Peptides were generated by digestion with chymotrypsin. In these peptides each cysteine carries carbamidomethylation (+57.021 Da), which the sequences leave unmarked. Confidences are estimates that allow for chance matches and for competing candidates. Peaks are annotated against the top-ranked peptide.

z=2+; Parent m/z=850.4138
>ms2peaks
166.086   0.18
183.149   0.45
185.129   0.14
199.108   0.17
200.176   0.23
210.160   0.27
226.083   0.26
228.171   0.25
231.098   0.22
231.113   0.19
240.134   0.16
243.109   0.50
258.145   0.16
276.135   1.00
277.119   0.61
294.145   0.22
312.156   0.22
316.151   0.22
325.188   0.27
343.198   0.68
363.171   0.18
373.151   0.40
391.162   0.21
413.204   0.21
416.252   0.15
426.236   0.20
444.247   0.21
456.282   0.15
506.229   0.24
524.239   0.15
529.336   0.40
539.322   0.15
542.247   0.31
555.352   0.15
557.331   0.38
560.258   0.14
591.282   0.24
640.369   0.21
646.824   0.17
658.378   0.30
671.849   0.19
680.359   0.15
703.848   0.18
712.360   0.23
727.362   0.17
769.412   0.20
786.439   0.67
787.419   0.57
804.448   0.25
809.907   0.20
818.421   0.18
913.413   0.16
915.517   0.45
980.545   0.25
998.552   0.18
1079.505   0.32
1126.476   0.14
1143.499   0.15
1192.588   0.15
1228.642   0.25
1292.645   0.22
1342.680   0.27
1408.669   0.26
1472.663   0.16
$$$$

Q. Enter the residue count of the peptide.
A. The peptide is 14 residues long.

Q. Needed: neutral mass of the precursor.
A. By the relation M = (m/z − 1.00728) × 2, M is 1698.813 Da.

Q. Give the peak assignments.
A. 166.086 -> y1 | 294.145 -> y2 | 913.413 -> y7 | 1143.499 -> y9 | 1472.663 -> y12 | 228.171 -> b2 | 343.198 -> b3 | 444.247 -> b4 | 557.331 -> b5 | 658.378 -> b6 | 787.419 -> b7 | 915.517 -> b8 | 1292.645 -> b11 | 646.824 -> b11²⁺ | 703.848 -> b12²⁺ | 276.135 -> y2-H2O | 277.119 -> y2-NH3 | 391.162 -> y3-NH3 | 1079.505 -> y9-CH4SO | 1126.476 -> y9-NH3 | 1192.588 -> y10-CH4SO | 1408.669 -> y12-CH4SO | 210.160 -> b2-H2O | 325.188 -> b3-H2O | 426.236 -> b4-H2O | 539.322 -> b5-H2O | 640.369 -> b6-H2O | 769.412 -> b7-H2O | 998.552 -> b9-CH4SO | 1228.642 -> b11-CH4SO | 1342.680 -> b12-CH4SO | 200.176 -> a2 | 416.252 -> a4 | 529.336 -> a5 | 818.421 -> parent-CH4SO²⁺ | 231.098 -> int(TE) | 240.134 -> int(EK-H2O) | 243.109 -> int(NQ) | 258.145 -> int(EK) | 316.151 -> int(VDT) | 506.229 -> int(TEKM[+15.9949])

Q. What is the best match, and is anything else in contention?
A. {"KVDTLTEKM[+15.9949]TENQF": "99%"}

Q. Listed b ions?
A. b2, b3, b4, b5, b6, b7, b8, b11 and b12.

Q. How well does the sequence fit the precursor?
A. Computed m/z 850.4140, giving -0.2 ppm error.

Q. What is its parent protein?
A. Eukaryotic initiation factor 4A (inf-1, P27639), residues 280 to 293.